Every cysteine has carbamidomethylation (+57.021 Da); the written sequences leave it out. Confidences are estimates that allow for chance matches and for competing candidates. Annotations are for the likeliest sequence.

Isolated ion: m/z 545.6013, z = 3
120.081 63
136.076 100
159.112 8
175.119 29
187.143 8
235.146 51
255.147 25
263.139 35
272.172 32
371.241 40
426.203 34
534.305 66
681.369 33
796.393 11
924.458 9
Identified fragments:
mz,ion
120.081,imm(F)
136.076,imm(Y)
175.119,y1
235.146,a2
255.147,y2-NH3
263.139,b2
272.172,y2
371.241,y3
426.203,b3
534.305,y4
681.369,y5
796.393,y6
924.458,y7
Possible identities:
1. VYYVGEQDFYVPR	high, 99%
PTMs: none; Cleavages seen: 9 of 12; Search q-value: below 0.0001; From protein: Copper-containing nitrite reductase (BruAb2_0919, Q576X9); Residues: 211-223; Taxon: Brucella abortus

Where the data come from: Source species: Brucella abortus. Sample details: strain: 104-M; material: cells. Peptides were produced with trypsin as the protease. MS/MS acquired on Q Exactive.